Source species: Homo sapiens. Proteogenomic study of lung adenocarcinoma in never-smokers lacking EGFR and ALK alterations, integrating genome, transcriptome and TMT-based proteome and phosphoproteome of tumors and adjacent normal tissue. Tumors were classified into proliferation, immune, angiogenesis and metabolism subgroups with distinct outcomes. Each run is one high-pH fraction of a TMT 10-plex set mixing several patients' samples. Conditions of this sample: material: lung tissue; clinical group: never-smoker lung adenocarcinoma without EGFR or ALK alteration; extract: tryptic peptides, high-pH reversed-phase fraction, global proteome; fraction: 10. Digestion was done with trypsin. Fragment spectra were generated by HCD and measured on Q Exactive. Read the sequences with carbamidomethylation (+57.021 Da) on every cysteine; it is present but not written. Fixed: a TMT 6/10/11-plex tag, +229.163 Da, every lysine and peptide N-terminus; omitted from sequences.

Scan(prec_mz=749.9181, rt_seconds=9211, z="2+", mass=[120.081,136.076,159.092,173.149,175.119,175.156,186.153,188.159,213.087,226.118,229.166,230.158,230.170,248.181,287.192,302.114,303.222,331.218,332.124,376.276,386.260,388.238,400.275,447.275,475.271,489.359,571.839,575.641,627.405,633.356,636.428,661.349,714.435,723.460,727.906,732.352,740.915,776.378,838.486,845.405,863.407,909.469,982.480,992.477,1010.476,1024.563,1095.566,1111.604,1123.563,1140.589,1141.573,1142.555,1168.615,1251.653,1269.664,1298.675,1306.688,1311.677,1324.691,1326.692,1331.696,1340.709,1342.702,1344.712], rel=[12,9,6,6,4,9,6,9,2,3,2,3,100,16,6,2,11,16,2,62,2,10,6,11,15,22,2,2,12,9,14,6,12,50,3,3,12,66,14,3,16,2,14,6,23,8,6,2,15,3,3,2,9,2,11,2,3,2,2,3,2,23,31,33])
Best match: TGSWDSFLK [0.99]
Calculated mass: 1497.8233 Da; Mass error: -1.1 ppm; Intensity explained: 68%; Bonds covered: 8 of 8; Neutral mass: 1497.822 Da; Specificity: one end was not made by the enzyme; Stretches of unproven order: none
Annotated peaks: whole tag at 230.170, b5 at 776.378, y1 at 376.276, y4 at 723.460, b7 at 1010.476, y2 at 489.359, b1 at 331.218, b6 at 863.407, b3 at 475.271, b8 at 1123.563, y3 at 636.428, a7 at 982.480, y5 at 838.486, immonium F at 120.081, precursor-H2O++ at 740.915, a1 at 303.222, a3 at 447.275, b2 at 388.238, a4 at 633.356, y8 at 1168.615, y6 at 1024.563, b4 at 661.349, a8 at 1095.566, immonium W at 159.092, b6-H2O at 845.405, y7 at 1111.604, internal WD at 302.114